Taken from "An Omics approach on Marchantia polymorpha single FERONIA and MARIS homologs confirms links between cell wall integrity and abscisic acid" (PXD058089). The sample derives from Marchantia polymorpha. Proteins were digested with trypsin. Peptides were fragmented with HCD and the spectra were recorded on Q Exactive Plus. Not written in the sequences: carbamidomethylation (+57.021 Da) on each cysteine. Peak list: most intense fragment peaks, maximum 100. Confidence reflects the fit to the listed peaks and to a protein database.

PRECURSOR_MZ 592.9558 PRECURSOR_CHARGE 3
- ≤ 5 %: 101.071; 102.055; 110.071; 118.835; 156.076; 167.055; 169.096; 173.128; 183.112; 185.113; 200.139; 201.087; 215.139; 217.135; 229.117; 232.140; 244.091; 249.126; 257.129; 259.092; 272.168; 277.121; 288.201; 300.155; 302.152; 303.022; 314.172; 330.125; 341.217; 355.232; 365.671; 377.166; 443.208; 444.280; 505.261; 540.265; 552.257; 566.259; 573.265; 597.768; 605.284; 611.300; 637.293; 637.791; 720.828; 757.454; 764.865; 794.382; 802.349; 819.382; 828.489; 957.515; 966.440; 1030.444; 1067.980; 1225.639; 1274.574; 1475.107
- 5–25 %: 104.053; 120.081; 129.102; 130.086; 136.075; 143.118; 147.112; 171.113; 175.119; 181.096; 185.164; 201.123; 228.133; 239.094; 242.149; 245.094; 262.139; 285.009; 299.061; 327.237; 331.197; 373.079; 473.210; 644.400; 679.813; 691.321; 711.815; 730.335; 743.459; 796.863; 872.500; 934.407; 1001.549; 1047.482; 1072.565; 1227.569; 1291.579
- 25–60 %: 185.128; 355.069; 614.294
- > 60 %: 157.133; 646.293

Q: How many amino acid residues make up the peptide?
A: The peptide is 16 residues long.

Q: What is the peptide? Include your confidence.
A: {"AIGLMPM(+15.99)IDQGEKDDK": 0.99}

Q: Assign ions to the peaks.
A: immonium Q at 101.071 | immonium E at 102.055 | immonium M at 104.053 | y1-H2O at 129.102 | y1-NH3 at 130.086 | internal IG-CO at 143.118 | y1 at 147.112 | a2 at 157.133 | internal IG at 171.113 | b2 at 185.128 | internal ID-CO at 201.123 | internal ID at 229.117 | b3 at 242.149 | internal DQ at 244.091 | internal PM(+15.99) at 245.094 | y2 at 262.139 | internal GLM at 302.152 | a4 at 327.237 | b4 at 355.232 | y3 at 377.166 | y4 at 505.261 | y10(2+) at 597.768 | y11-CH4SO(2+) at 614.294 | y11-H2O(2+) at 637.293 | y11-H2O(2+) 13C at 637.791 | y11(2+) at 646.293 | y12-CH4SO(2+) at 679.813 | y6 at 691.321 | y12(2+) at 711.815 | y14-CH4SO(2+) at 764.865 | y14(2+) at 796.863 | y7-NH3 at 802.349 | y7 at 819.382 | y8 at 934.407 | y9 at 1047.482 | y11 at 1291.579

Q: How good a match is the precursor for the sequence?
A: Theoretical m/z 592.9551; mass error +1.2 ppm.

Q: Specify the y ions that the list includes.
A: y1, y2, y3, y4, y6, y7, y8, y9, y10, y11, y12 and y14.

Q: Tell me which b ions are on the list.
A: b2, b3 and b4.